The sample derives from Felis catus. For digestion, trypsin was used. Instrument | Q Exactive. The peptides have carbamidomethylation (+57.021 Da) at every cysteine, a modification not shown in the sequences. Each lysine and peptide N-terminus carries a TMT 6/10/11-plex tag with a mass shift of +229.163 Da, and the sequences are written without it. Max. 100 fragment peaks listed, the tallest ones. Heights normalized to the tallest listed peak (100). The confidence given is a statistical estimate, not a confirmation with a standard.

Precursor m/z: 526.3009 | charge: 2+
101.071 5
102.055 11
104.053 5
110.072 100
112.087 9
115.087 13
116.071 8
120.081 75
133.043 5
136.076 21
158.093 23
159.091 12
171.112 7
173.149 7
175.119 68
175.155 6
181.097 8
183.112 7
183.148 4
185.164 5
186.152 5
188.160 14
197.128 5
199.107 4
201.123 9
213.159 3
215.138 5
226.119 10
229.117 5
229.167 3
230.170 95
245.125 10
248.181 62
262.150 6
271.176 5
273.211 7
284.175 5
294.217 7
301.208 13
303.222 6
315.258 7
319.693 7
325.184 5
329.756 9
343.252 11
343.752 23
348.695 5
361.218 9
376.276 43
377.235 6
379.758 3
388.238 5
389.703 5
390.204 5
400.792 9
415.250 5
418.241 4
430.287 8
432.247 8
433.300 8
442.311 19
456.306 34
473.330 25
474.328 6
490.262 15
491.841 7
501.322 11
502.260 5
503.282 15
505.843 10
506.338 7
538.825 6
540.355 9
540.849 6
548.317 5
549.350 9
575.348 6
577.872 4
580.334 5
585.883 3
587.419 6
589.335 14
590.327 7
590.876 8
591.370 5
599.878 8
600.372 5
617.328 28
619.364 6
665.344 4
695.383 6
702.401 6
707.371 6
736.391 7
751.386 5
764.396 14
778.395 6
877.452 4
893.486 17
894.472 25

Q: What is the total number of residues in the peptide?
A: The peptide is 7 residues long.

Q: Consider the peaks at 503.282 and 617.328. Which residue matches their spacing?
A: Gap: 114.046 | Match: asparagine (N) | Residue mass: 114.043

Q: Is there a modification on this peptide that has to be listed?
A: None.

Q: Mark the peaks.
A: 104.053 imm M, 112.087 imm R-NH3, 120.081 imm F, 158.093 y1-NH3, 175.119 y1, 230.170 cleaved tag, 271.176 y2-NH3, 273.211 a1, 301.208 b1, 418.241 y3-NH3, 432.247 b2, 503.282 b3, 589.335 a4, 617.328 b4, 751.386 y6, 764.396 b5

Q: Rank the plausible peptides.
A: AMANFLR
How sure: 95%

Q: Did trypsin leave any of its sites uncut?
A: There are none.